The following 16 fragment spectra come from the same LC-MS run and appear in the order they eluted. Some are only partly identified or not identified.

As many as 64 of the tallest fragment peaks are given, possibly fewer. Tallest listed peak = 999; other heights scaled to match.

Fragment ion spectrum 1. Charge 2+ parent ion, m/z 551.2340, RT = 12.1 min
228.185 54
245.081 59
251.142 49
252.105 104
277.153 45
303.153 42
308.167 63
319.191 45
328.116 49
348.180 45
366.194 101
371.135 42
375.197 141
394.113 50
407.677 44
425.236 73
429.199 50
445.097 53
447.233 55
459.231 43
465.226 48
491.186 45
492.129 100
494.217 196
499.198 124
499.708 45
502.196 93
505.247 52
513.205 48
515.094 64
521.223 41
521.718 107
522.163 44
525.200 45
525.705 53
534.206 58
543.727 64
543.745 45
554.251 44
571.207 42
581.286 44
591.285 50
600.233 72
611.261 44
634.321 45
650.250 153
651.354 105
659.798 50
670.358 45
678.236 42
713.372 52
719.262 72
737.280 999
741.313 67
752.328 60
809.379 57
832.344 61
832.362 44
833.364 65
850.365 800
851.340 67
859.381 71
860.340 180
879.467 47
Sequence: NHLSC[Carbamidomethyl]DEAR, high
Modified residues: carbamidomethylation on C5; Bond coverage: 5 of 8; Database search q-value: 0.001; Peptide ends: one end was not made by the enzyme
Ions assigned:
375.197: y3
650.250: y5
737.280: y6
850.365: y7
494.217: y8(2+)
252.105: b2
719.262: y6-H2O
832.362: y7-H2O

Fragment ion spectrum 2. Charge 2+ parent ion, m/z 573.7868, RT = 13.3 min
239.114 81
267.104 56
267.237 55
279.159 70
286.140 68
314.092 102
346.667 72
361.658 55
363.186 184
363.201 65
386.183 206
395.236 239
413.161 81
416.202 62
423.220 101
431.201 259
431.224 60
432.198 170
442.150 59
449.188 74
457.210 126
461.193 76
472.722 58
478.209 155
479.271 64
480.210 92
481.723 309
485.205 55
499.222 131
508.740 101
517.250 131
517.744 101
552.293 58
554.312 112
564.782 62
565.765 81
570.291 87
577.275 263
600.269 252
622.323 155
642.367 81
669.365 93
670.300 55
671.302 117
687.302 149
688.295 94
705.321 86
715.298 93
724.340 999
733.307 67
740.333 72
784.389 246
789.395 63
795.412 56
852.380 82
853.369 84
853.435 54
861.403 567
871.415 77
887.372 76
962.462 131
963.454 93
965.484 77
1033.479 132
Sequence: IATHFVDSEK, high
Modified residues: none; Bond coverage: 8 of 9; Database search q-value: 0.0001; Peptide ends: one end was not made by the enzyme
Ions assigned:
363.186: y3
478.209: y4
577.275: y5
724.340: y6
861.403: y7
431.201: y7(2+)
962.462: y8
481.723: y8(2+)
1033.479: y9
517.250: y9(2+)
570.291: b5
669.365: b6
784.389: b7
871.415: b8
461.193: y4-NH3
472.722: y8-H2O(2+)
508.740: y9-NH3(2+)
552.293: b5-H2O
564.782: p-H2O(2+)
499.222: internal HFVD

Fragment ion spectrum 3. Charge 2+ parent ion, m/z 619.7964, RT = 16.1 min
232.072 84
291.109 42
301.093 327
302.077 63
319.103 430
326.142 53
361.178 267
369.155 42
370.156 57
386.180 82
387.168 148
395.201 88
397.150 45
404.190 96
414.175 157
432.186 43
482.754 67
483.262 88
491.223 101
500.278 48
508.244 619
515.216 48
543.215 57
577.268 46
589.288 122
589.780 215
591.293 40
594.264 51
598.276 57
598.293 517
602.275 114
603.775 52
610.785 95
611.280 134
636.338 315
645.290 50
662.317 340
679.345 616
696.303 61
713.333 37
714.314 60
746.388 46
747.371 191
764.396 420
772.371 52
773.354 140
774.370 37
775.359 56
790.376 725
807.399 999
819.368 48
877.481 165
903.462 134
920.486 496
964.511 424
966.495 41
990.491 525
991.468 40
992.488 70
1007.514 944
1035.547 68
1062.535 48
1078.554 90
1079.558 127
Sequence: C[Carbamidomethyl]ASLQK[Carbamyl]FGER, low; alternatively C[Carbamidomethyl]ASIQK[Carbamyl]FGER, low
These differ only by I and L, which have the same mass.
Ions assigned (top candidate):
361.178: y3
508.244: y4
679.345: y5
807.399: y6
920.486: y7
1007.514: y8
1078.554: y9
232.072: b2
319.103: b3
432.186: b4
491.223: y4-NH3
662.317: y5-NH3
790.376: y6-NH3
395.201: y6-H2O(2+)
903.462: y7-NH3
990.491: y8-NH3
301.093: b3-H2O
414.175: b4-H2O
543.215: b5-NH3
713.333: b6-H2O
714.314: b6-NH3
291.109: a3
404.190: a4
610.785: p-H2O(2+)
611.280: p-NH3(2+)
500.278: internal SLQK[Carbamyl]

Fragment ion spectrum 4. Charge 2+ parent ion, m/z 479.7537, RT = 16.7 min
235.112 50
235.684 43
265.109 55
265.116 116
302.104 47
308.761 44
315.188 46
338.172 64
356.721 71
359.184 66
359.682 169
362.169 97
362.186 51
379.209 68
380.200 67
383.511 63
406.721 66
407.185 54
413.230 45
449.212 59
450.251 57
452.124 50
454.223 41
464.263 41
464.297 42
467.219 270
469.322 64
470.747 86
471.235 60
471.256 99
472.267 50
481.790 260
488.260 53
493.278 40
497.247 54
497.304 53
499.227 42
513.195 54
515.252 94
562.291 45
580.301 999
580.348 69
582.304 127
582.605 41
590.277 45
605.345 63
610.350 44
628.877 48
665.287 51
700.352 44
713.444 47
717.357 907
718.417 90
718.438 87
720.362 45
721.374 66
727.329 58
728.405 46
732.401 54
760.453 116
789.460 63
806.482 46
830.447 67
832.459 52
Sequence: QLHLEYR, fairly high
Modified residues: none; Bond coverage: 4 of 6; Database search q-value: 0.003; Peptide ends: one end was not made by the enzyme
Ions assigned:
467.219: y3
580.301: y4
717.357: y5
359.184: y5(2+)
830.447: y6
379.209: b3
449.212: y3-H2O
562.291: y4-H2O
406.721: y6-H2O(2+)
470.747: p-H2O(2+)
471.235: p-NH3(2+)

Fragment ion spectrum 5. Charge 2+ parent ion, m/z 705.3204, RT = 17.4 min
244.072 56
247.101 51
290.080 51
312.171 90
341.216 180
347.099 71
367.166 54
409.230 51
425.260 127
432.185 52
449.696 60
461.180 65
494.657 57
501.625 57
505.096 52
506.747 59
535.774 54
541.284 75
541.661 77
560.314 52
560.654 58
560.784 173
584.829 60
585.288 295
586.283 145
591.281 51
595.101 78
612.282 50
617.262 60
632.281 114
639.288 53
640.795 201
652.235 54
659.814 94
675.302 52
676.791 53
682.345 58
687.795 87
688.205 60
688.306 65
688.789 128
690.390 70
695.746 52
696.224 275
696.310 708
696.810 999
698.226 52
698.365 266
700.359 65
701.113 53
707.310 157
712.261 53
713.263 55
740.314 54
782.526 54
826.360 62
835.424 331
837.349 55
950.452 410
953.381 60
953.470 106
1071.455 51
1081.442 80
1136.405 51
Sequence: EC[Carbamidomethyl]GIDHIC[Carbamidomethyl]IHR, high
Modified residues: carbamidomethylation on C2 and carbamidomethylation on C8; Bond coverage: 9 of 10; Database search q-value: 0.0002; Peptide ends: one end was not made by the enzyme
Ions assigned:
312.171: y2
425.260: y3
585.288: y4
698.365: y5
835.424: y6
950.452: y7
560.784: y9(2+)
640.795: y10(2+)
290.080: b2
347.099: b3
712.261: b6
632.281: y10-NH3(2+)
696.310: p-H2O(2+)
696.810: p-NH3(2+)

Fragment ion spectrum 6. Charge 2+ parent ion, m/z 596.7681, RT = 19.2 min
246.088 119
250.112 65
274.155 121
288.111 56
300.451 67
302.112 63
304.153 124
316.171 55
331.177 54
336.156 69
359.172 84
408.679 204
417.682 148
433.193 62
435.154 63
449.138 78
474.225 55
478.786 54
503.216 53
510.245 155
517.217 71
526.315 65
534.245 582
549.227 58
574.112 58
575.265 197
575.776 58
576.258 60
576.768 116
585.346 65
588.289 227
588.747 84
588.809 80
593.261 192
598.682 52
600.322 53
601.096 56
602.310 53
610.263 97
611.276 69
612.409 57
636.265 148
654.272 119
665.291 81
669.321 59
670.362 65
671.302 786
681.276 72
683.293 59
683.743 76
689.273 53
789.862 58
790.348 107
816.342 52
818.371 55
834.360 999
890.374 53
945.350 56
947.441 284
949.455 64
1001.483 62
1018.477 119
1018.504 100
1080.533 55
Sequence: [Carbamyl]-MALYHTEER, fairly high
Modified residues: carbamylation on the N-terminus; Bond coverage: 7 of 8; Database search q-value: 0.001
Ions assigned:
304.153: y2
433.193: y3
534.245: y4
671.302: y5
336.156: y5(2+)
834.360: y6
417.682: y6(2+)
947.441: y7
474.225: y7(2+)
1018.504: y8
246.088: b2
359.172: b3
517.217: y4-NH3
654.272: y5-NH3
816.342: y6-H2O
408.679: y6-H2O(2+)
331.177: a3

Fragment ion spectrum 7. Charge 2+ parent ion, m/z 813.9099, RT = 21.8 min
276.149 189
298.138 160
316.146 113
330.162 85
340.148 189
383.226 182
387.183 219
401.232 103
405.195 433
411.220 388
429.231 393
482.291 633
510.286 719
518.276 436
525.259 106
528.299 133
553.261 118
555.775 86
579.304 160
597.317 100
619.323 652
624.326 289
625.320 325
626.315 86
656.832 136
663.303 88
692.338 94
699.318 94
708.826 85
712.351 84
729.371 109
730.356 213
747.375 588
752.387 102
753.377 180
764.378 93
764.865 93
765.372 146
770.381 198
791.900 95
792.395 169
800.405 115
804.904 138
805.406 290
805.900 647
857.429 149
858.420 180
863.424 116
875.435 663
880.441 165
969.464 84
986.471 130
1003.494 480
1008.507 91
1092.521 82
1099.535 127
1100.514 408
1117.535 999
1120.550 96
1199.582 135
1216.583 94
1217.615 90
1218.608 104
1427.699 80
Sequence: no confident match

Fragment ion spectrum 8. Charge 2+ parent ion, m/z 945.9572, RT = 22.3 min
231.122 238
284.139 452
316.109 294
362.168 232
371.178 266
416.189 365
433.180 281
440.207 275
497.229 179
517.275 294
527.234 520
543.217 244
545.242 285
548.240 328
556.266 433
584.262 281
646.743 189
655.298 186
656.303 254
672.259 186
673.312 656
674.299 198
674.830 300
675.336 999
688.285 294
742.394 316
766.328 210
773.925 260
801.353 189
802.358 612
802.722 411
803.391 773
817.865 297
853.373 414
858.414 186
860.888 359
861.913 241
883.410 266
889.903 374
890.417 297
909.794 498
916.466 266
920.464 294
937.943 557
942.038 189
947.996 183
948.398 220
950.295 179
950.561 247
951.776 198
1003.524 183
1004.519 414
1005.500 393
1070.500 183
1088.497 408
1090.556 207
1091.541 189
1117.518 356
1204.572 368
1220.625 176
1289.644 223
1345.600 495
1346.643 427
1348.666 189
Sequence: IGSASEGAQSSLQEVYHK, medium
Ions assigned:
675.336: y5
803.391: y6
1003.524: y8
1090.556: y9
1289.644: y11
1346.643: y12
673.312: b8
1088.497: b12
1345.600: b14
527.234: b6-H2O
584.262: b7-H2O
655.298: b8-H2O
1070.500: b12-H2O

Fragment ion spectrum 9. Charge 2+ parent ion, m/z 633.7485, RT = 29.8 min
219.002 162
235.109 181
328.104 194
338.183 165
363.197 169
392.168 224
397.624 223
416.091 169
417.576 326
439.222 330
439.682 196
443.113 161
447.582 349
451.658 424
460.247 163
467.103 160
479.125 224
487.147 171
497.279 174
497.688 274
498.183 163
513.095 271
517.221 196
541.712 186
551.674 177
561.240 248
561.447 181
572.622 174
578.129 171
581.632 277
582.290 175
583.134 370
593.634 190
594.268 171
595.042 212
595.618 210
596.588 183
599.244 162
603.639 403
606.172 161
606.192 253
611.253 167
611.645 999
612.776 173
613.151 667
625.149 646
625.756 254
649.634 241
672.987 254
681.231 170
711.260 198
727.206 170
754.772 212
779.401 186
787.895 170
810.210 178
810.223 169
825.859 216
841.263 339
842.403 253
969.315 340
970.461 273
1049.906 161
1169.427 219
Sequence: PSLQC[Carbamidomethyl]C[Carbamidomethyl]EGC[Carbamidomethyl]R, fairly high
Modified residues: carbamidomethylation on C5, carbamidomethylation on C6 and carbamidomethylation on C9; Bond coverage: 6 of 9; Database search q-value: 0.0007; Peptide ends: one end was not made by the enzyme
Ions assigned:
392.168: y3
681.231: y5
841.263: y6
969.315: y7
541.712: y8(2+)
1169.427: y9

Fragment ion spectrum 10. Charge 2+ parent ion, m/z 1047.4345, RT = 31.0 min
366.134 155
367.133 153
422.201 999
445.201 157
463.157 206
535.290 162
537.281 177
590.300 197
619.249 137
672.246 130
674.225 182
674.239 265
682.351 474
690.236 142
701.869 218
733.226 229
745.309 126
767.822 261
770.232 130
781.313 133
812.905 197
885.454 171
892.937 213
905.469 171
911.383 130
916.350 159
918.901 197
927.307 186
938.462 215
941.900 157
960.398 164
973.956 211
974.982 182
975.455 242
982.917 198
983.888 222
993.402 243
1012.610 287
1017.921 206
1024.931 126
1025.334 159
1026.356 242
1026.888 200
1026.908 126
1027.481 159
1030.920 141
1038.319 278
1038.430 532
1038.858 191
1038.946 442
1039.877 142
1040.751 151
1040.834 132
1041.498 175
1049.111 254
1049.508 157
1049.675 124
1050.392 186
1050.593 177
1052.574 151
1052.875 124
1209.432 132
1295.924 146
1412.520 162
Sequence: EEQC[Carbamidomethyl]QDHQELDFISGMK, low
Ions assigned:
422.201: y4
535.290: y5
682.351: y6
982.917: y16(2+)
927.307: b7
1412.520: b11
1038.430: p-H2O(2+)

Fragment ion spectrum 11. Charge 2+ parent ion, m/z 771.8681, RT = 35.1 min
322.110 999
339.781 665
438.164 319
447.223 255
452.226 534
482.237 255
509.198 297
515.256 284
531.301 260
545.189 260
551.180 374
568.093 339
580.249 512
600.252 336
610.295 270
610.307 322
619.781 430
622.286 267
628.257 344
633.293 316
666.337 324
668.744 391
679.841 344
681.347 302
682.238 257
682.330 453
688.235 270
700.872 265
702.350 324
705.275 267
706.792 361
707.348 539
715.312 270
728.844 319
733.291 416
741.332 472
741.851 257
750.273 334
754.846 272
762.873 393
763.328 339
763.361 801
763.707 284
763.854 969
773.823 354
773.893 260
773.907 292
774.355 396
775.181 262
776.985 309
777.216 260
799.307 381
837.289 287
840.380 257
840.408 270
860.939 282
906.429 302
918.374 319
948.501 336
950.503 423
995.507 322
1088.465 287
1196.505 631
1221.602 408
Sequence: no reliable match

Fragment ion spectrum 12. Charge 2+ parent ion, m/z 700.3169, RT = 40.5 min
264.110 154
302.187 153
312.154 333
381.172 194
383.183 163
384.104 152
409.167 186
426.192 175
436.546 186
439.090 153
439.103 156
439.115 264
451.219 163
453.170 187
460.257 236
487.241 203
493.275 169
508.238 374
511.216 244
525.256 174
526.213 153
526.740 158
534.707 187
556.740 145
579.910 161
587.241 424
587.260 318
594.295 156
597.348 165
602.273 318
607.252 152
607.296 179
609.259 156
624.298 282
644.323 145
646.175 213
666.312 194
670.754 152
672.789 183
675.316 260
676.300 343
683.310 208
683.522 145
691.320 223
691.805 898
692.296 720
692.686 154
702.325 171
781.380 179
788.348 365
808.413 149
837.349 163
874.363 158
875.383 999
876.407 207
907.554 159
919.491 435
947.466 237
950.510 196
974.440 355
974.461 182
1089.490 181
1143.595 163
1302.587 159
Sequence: PDVNVSWDGEGPK, high
Modified residues: none; Bond coverage: 8 of 12; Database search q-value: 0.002; Peptide ends: one end was not made by the enzyme
Ions assigned:
487.241: y5
602.273: y6
788.348: y7
875.383: y8
974.461: y9
594.295: y11(2+)
1302.587: y12
312.154: b3
426.192: b4
525.256: b5
409.167: b4-NH3
508.238: b5-NH3
691.320: p-H2O(2+)
691.805: p-NH3(2+)

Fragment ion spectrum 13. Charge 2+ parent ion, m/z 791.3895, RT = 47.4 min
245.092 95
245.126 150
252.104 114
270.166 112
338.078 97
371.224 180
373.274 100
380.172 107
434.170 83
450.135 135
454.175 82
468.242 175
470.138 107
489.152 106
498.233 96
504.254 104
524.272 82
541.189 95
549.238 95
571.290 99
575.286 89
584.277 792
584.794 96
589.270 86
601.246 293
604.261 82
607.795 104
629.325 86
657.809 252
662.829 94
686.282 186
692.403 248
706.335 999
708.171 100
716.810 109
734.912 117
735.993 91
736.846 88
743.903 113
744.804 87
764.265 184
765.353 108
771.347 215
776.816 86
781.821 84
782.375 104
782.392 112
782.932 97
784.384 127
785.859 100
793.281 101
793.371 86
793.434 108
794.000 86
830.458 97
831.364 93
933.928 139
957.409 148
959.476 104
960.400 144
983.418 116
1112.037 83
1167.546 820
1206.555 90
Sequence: GIPFPLDAAVEC[Carbamidomethyl]HR, fairly high
Modified residues: carbamidomethylation on C12; Bond coverage: 6 of 13; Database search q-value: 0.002; Peptide ends: one end was not made by the enzyme
Ions assigned:
601.246: y4
771.347: y6
957.409: y8
1167.546: y10
584.277: y10(2+)
657.809: y11(2+)
706.335: y12(2+)
782.375: p-H2O(2+)
468.242: internal PLDAA

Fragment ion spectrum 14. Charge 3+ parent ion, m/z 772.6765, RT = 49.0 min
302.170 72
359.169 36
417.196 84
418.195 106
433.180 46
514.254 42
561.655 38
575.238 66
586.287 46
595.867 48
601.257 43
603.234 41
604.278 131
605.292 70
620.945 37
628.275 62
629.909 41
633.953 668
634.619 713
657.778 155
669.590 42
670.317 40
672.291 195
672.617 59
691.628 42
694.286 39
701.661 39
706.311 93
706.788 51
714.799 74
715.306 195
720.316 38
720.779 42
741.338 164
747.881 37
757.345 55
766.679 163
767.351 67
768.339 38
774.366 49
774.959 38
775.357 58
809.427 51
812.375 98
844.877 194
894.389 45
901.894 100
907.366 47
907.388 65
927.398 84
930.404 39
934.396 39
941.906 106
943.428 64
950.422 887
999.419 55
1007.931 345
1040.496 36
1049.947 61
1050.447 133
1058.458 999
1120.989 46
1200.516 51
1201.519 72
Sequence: SITDPNFINNC[Carbamidomethyl]LDAHNEWR, high
Modified residues: carbamidomethylation on C11; Bond coverage: 14 of 18; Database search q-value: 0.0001; Peptide ends: one end was not made by the enzyme
Ions assigned:
604.278: y4
741.338: y5
812.375: y6
927.398: y7
1040.496: y8
1200.516: y9
657.778: y10(2+)
714.799: y11(2+)
844.877: y13(2+)
901.894: y14(2+)
950.422: y15(2+)
1007.931: y16(2+)
672.291: y16(3+)
1058.458: y17(2+)
302.170: b3
417.196: b4
514.254: b5
775.357: b7
941.906: y15-NH3(2+)
999.419: y16-NH3(2+)
1049.947: y17-NH3(2+)
757.345: b7-H2O
766.679: p-H2O(3+)
359.169: internal PNF
1050.447: y17-NH3(2+) 13C
1201.519: y9 13C

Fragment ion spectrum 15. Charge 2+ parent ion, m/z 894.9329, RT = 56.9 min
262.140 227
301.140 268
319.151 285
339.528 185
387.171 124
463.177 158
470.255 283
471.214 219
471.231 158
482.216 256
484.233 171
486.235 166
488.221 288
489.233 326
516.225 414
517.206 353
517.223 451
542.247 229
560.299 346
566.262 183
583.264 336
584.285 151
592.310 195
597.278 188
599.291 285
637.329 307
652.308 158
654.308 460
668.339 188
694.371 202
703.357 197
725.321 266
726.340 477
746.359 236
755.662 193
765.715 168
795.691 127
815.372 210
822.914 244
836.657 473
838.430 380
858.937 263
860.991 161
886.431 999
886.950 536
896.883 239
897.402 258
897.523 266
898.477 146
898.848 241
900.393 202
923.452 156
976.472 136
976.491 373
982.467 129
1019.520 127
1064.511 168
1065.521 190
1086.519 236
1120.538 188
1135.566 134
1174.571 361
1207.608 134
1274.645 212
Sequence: GLESEVAQHLAATYGDK, low
Ions assigned:
262.140: y2
482.216: y4
583.264: y5
654.308: y6
838.430: y8
1174.571: y11
637.329: y12(2+)
516.225: b5
1064.511: b10
1135.566: b11
1086.519: y10-NH3
597.278: b6-H2O
886.431: p-NH3(2+)
1065.521: b10 13C

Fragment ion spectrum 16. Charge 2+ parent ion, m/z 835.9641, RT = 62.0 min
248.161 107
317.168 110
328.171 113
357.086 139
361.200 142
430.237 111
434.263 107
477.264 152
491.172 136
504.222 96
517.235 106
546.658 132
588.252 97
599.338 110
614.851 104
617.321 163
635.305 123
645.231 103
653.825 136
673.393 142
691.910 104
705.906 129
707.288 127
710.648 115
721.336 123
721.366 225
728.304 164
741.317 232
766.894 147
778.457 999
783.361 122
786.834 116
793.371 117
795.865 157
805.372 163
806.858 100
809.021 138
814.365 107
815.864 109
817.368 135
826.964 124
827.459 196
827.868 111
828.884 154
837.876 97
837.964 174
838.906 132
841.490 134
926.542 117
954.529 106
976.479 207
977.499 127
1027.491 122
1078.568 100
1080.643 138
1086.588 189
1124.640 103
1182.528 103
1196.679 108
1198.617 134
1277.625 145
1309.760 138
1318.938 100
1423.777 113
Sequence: DPILYRPVAVALDTK, low
Ions assigned:
248.161: y2
673.393: y12(2+)
778.457: y14(2+)
954.529: b8
1124.640: b10
1423.777: b13
926.542: a8
826.964: p-H2O(2+)
827.459: p-NH3(2+)

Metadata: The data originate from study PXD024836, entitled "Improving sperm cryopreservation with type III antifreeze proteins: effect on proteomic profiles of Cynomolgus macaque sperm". Experimental condition: organism: Macaca fascicularis; material: sperm. The digesting enzyme was trypsin. These spectra were measured on timsTOF Pro.